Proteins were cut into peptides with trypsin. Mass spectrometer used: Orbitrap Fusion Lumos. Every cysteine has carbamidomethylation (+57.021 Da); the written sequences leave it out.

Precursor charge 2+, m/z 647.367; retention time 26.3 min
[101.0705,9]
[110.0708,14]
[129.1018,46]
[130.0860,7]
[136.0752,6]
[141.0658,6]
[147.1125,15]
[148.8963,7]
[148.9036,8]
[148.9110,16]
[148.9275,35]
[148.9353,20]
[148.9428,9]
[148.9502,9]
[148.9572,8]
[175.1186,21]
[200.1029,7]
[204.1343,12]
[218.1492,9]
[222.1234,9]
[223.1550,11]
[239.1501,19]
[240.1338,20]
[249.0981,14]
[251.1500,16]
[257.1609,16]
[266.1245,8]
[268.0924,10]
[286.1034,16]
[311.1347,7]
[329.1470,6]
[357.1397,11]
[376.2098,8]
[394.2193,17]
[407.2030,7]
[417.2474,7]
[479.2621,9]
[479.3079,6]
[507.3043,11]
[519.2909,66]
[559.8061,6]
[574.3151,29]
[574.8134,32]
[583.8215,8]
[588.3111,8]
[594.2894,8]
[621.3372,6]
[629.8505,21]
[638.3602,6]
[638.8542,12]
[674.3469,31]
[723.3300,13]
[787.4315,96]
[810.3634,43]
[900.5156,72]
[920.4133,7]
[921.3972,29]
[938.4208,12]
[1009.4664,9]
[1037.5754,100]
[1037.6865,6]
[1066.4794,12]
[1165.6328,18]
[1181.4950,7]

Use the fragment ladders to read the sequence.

Neutral mass 1292.719 Da (precursor m/z 647.367, 2+).

Series: y; read from: C-terminus; start: water plus a proton (19.018):
y1 175.1186: +156.1008 = R
y3 417.2474: +242.1288 = a gap (could be E + L/I, or K + N, in either order)
y5 674.3469: +257.0995 = a gap (could be A + W, or C(+57.02) + P, or E + Q, in either order)
y6 787.4315: +113.0846 = L/I
y7 900.5156: +113.0841 = L/I
y8 1037.5754: +137.0598 = H
y9 1165.6328: +128.0574 = Q
The whole peptide (MH+) lies 128.09 above the last y ion, matching K

The b series is read from the N-terminus and starts from a proton (1.007):
b2 257.1609: +256.1536 = a gap (could be K + Q, in either order)
b3 394.2193: +137.0584 = H
b4 507.3043: +113.0850 = L/I

So far the sequence reads KQHLL<257.0995><242.1288>R, with masses in place of the unread parts. Any L could be I.

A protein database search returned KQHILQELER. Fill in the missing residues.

257.0995 = QE (calculated 257.101)
242.1288 = LE (calculated 242.127)
Total: 1292.720 Da calculated, 1292.719 Da from the precursor.

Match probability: 0.99
Peaks accounted for:
* 101.0705 = immonium Q
* 110.0708 = immonium H
* 175.1186 = y1+
* 223.1550 = int HI-CO
* 239.1501 = b2-H2O+
* 240.1338 = b2-NH3+
* 251.1500 = int HI
* 257.1609 = b2+
* 266.1245 = int QH
* 376.2098 = b3-H2O+
* 394.2193 = b3+
* 417.2474 = y3+
* 479.3079 = a4+
* 507.3043 = b4+
* 519.2909 = y8++
* 574.3151 = y9-H2O++
* 574.8134 = y9-H2O++ 13C
* 638.3602 = precursor-H2O++
* 638.8542 = precursor-NH3++
* 674.3469 = y5+
* 787.4315 = y6+
* 900.5156 = y7+
* 1037.5754 = y8+
* 1165.6328 = y9+